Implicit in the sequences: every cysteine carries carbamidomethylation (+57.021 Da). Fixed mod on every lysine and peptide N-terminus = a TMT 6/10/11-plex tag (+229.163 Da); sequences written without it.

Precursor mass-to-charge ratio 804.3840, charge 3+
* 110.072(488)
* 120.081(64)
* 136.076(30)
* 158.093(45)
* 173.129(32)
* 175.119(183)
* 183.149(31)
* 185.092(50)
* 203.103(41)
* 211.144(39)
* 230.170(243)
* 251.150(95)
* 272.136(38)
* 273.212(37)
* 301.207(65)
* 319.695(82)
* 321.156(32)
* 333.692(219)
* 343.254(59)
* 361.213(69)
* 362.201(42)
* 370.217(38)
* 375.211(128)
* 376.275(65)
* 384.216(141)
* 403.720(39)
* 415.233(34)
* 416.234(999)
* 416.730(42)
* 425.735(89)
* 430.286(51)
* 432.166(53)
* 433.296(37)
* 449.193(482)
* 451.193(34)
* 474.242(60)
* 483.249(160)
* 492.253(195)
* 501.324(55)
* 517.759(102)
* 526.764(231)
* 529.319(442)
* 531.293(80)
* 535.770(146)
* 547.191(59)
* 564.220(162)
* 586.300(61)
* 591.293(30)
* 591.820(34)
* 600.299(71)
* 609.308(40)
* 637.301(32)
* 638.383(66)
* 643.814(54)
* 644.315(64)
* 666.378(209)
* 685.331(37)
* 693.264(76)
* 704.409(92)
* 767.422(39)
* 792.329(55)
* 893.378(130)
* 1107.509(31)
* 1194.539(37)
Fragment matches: 175.119 [y1 +R] | 449.193 [y3 +CN] | 564.220 [y4 +N[Deamidated]] | 693.264 [y5 +E] | 792.329 [y6 +V] | 893.378 [y7 +T] | 1107.509 [y9 +TL] | 1194.539 [y10 +S] | 301.207 [b1 +A] | 416.234 [b2 +D] | 529.319 [b3 +I] | 666.378 [b4 +H] | 333.692 [b4 2+] | 767.422 [b5 +T] | 384.216 [b5 2+] | 492.253 [b7 2+ +TD] | 535.770 [b8 2+ +S] | 609.308 [b9 2+ +F] | 158.093 [y1-NH3] | 272.136 [y2-NH3] | 432.166 [y3-NH3] | 547.191 [y4-NH3] | 375.211 [b5-H2O 2+] | 425.735 [b6-H2O 2+] | 483.249 [b7-H2O 2+] | 526.764 [b8-H2O 2+] | 600.299 [b9-H2O 2+] | 643.814 [b10-H2O 2+] | 273.212 [a1] | 501.324 [a3] | 638.383 [a4] | 185.092 [internal-TT-H2O] | 203.103 [internal-TT] | 251.150 [internal-IH] | 110.072 [imm(H)] | 120.081 [imm(F)] | 230.170 [whole tag] | 644.315 [b10-H2O 2+ isotope]
Proposed sequence: ADIHTTDSFSTLTVEN[Deamidated]CNR, probability 98%
Modifications: deamidation on N16 | Backbone bonds with an ion: 15 of 18 | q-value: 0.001 | Protein: Titin (Ttn, A2ASS6) | Location: 30191-30209 | Observed mass: 2410.130 Da | Stretches of unproven order: T6-D7, T11-L12, C17-N18

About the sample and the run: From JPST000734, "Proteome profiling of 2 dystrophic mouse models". Biological source: Mus musculus. The sample: strain: C57BL/6 background; material: tibialis anterior muscle; health: mixed: healthy and Duchenne muscular dystrophy models; time: 80 weeks of age; multiplexed genotypes: wild type, mdx, mdx52 (3 mice each); fraction: IEF fraction 15. Digestion enzyme: trypsin. Run on Q Exactive, fragmented with HCD.